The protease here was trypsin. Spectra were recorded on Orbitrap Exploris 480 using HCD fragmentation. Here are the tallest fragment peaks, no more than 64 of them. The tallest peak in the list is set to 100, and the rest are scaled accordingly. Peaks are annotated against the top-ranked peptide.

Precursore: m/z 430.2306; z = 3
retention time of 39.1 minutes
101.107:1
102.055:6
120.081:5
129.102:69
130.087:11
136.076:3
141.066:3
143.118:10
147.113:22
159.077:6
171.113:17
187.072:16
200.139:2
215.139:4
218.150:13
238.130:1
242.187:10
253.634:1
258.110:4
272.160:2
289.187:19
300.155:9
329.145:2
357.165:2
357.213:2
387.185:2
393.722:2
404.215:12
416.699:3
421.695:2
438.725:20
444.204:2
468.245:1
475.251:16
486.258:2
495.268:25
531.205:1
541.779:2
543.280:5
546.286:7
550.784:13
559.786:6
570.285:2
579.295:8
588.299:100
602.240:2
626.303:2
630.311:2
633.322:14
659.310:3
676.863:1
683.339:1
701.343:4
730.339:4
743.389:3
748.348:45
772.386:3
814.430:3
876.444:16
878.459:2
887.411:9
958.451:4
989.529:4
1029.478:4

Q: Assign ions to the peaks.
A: y12++ at 588.299; y1-H2O at 129.102; y8 at 748.348; y10++ at 495.268; y1 at 147.113; y9++ at 438.725; y3 at 289.187; b2 at 171.113; y9 at 876.444; GE internal at 187.072; y5 at 475.251; y7 at 633.322; y2 at 218.150; y11-H2O++ at 550.784; y4 at 404.215; y1-NH3 at 130.087; a2 at 143.118; LK internal at 242.187; b3 at 300.155; y12-H2O++ at 579.295; y6 at 546.286; SA internal at 159.077; imm E at 102.055; y11++ at 559.786; y8-H2O at 730.339; AAD internal at 258.110; y10 at 989.529; b7 at 743.389; b8 at 814.430; SA-H2O internal at 141.066; y4-NH3 at 387.185; LKD internal at 357.213; y10-H2O++ at 486.258; AADA internal at 329.145; a3 at 272.160; y2-H2O at 200.139; y5++ at 238.130; imm K at 101.107

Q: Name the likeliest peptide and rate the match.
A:
#1 LGELKDSAADAAK	firm

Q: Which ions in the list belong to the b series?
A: b2, b3, b7 and b8.

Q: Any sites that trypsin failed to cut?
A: The enzyme failed to cut after K5, giving a count of 1.